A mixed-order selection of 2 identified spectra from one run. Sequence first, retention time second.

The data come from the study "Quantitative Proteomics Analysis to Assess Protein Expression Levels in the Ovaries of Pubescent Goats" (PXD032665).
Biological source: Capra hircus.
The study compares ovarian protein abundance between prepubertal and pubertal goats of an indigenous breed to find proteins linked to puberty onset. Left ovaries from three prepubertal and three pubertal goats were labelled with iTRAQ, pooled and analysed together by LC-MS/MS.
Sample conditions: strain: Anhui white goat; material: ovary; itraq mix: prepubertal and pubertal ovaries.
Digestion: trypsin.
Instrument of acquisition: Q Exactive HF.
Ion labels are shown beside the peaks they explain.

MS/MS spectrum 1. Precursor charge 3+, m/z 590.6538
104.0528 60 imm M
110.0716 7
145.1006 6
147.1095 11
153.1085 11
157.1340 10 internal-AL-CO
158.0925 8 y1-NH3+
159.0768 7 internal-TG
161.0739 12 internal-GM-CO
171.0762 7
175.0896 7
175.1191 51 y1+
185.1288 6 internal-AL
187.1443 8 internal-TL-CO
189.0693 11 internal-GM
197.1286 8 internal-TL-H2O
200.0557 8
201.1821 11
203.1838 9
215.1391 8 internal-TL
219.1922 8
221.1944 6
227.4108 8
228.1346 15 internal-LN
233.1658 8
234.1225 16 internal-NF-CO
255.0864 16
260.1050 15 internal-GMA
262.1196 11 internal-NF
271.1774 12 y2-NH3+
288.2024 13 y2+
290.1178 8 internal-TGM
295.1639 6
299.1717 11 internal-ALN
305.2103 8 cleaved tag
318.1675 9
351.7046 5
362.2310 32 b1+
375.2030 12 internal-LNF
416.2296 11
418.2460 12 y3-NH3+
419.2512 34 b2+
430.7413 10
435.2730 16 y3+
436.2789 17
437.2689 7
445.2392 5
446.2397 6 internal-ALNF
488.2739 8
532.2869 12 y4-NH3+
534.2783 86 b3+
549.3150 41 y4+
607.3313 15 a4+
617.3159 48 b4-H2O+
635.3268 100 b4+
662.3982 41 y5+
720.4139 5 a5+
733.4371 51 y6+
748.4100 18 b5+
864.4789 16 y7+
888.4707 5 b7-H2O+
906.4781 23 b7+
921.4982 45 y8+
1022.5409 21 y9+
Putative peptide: [iTRAQ8plex]-GGN[Deamidated]TLTGMALNFIR [0.99]
Elution time: 56.5 minutes

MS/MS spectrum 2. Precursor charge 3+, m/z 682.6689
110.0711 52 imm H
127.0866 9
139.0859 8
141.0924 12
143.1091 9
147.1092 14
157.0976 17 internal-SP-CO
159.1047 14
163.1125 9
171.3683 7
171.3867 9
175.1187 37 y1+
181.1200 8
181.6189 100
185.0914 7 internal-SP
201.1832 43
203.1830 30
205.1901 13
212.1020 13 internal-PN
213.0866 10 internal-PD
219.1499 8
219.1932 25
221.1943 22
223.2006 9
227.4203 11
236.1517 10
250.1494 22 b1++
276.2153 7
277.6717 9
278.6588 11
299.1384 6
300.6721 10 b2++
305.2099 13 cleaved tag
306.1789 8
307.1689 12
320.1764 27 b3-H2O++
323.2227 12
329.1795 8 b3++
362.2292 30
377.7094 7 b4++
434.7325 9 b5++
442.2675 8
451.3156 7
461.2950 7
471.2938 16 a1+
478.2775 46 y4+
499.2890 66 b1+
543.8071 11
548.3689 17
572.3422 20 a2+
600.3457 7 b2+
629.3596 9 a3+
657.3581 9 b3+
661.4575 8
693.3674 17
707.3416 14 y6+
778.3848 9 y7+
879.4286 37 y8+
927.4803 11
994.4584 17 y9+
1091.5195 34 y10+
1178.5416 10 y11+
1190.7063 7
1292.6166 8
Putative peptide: [iTRAQ8plex]-H[Carbamidomethyl]TGPNSPDTANDGFVR [0.90]
Elution time: 25.7 minutes